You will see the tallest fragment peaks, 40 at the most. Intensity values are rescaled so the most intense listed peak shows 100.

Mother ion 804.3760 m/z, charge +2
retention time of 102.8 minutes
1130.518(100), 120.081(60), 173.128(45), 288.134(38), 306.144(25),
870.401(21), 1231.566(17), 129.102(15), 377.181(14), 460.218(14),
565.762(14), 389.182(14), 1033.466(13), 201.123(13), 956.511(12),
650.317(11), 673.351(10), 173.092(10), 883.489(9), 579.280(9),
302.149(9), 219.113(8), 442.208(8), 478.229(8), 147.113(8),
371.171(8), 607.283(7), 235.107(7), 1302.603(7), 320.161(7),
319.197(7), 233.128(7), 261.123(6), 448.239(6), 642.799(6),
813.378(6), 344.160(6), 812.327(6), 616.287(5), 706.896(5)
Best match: ASFATPYGYAMETAK (99%)
PTMs: none
Molecular formula: C73H106N16O23S
Calculated monoisotopic mass: 1606.7337 Da
Precursor mass error: +2.3 ppm
Bond coverage: 11 of 14
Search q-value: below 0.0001
Protein: Probable bifunctional dTTP/UTP pyrophosphatase/methyltransferase protein (ASMTL, O95671)
Residues: 49-63
Observed mass: 1606.737 Da
Interpreted peaks:
| m/z | ion |
|---|---|
| 147.113 | y1 |
| 319.197 | y3 |
| 448.239 | y4 |
| 579.280 | y5 |
| 650.317 | y6 |
| 813.378 | y7 |
| 870.401 | y8 |
| 1033.466 | y9 |
| 1130.518 | y10 |
| 565.762 | y10 2+ |
| 1231.566 | y11 |
| 616.287 | y11 2+ |
| 1302.603 | y12 |
| 306.144 | b3 |
| 377.181 | b4 |
| 478.229 | b5 |
| 129.102 | y1-H2O |
| 201.123 | y2-NH3 |
| 607.283 | y11-H2O 2+ |
| 642.799 | y12-H2O 2+ |
| 288.134 | b3-H2O |
| 460.218 | b5-H2O |
| 173.092 | internal AT |
| 219.113 | internal FA |
| 233.128 | internal PY-CO |
| 235.107 | internal SF |
| 261.123 | internal PY |
| 302.149 | internal FAT-H2O |
| 320.161 | internal FAT |
| 120.081 | imm(F) |

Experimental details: The study covers Homo sapiens and Mus musculus. Proteins were subjected to digestion with trypsin. Spectra from Q Exactive.